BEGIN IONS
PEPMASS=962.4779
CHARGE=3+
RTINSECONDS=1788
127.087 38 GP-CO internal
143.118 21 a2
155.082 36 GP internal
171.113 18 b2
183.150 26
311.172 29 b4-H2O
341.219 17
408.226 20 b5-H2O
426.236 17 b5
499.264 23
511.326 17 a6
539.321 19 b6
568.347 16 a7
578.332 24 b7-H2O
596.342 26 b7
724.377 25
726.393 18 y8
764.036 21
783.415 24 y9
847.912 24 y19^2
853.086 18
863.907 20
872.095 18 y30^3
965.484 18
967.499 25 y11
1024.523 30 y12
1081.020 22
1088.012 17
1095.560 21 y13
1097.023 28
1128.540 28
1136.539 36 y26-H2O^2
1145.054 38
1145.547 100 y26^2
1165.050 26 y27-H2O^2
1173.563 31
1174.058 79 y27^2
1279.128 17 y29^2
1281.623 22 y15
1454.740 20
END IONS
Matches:
1. GLTGPIGP(ox)P(ox)GP(ox)AGAP(ox)GDKGEAGPSGPAGPTGAR | 0.25
Neutral mass: 2884.412 Da

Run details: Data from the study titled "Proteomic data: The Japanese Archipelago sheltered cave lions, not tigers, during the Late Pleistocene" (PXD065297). Modern bone powder (20 mg) incubated in 50 mM ammonium bicarbonate at 65 °C, BCA-quantified, 20 µg digested overnight with trypsin, C18 StageTip cleanup; nanoLC C18 15 cm column, 77-min gradient, Orbitrap DDA. Recorded for this sample: organism: Panthera leo; material: bone; setting: modern museum specimen; extract: ammonium bicarbonate extraction, trypsin digestion. Proteins were proteolysed with trypsin. Fragment spectra were generated by HCD and measured on Orbitrap Exploris 480.